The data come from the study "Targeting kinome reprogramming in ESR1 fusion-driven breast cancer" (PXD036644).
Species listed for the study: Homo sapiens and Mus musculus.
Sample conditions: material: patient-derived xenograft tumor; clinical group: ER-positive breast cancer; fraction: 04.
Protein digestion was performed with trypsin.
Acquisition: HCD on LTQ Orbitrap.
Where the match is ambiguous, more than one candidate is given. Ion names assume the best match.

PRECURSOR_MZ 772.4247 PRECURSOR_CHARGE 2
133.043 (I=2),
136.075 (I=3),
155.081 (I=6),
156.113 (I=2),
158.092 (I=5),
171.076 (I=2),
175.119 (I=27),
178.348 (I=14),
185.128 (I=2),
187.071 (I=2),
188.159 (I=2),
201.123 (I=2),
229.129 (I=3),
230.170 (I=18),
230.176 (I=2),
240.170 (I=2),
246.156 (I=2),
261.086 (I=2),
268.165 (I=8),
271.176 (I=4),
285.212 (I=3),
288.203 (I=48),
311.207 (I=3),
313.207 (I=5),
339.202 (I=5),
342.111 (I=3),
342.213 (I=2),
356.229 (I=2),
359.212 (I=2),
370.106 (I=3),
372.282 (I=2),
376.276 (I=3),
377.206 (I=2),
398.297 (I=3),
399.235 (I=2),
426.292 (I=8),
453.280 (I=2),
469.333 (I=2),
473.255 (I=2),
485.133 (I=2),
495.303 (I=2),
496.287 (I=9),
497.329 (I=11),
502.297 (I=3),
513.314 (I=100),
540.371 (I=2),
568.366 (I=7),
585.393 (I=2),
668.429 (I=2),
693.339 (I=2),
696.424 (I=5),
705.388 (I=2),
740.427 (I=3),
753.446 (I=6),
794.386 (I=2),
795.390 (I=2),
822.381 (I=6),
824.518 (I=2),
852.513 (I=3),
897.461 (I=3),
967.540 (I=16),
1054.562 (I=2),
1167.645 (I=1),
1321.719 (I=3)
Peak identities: 158.092 y1-NH3 | 175.119 y1 | 229.129 y2-NH3 | 230.170 intact tag | 246.156 y2 | 268.165 internal-PGL | 339.202 internal-PGLA | 342.213 y3-NH3 | 377.206 b1 | 399.235 y4-NH3 | 426.292 b2-CH4SO | 496.287 y5-NH3 | 497.329 b3-CH4SO | 513.314 y5 | 568.366 b4-CH4SO | 696.424 b5-CH4SO | 740.427 prec-CH4SO(2+) | 753.446 b6-CH4SO | 852.513 b7-CH4SO | 967.540 b8-CH4SO | 1054.562 y11 | 1167.645 y12
Possible identities:
1. [TMT6plex]-M[Oxidation]LAAQGVDPGLAR - strong, 90%
Chemical formula: C63[13C]4H115N18[15N]O20S | Matched intensity: 60% | Bond coverage: 5 of 12 | Protein match: Thymidine phosphorylase (TYMP, P19971) | Protein positions: 346-358 | Neutral mass: 1542.835 Da